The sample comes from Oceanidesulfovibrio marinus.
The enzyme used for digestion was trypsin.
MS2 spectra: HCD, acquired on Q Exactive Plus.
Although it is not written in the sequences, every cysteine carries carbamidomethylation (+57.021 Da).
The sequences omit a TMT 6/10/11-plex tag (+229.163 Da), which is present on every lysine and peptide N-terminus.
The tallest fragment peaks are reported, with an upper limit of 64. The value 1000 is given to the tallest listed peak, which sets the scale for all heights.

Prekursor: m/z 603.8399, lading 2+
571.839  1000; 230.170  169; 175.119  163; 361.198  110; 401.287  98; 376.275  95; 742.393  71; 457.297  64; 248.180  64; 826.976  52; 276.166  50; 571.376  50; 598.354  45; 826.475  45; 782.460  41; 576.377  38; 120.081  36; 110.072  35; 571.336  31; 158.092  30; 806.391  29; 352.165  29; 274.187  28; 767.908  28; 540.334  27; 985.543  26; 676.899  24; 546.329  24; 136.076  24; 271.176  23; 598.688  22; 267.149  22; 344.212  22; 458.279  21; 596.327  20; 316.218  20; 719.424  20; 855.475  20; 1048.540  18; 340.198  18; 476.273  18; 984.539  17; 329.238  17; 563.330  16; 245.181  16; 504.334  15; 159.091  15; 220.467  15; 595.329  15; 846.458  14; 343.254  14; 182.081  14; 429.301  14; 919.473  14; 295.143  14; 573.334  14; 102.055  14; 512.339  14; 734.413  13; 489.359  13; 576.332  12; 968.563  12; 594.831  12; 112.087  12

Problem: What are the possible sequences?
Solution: NLSM[Oxidation]DILR, probability 98%

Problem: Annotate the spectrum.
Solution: 112.09 is imm. R-NH3; 158.09 is y1-NH3; 175.12 is y1; 230.17 is whole tag; 271.18 is y2-NH3; 316.22 is a1; 344.21 is b1; 401.29 is y3; 429.30 is a2; 457.30 is b2; 571.84 is p-CH4SO^2; 594.83 is p-H2O^2; 595.33 is p-NH3^2; 742.39 is b5-CH4SO; 806.39 is b5; 855.48 is b6-CH4SO; 919.47 is b6; 968.56 is b7-CH4SO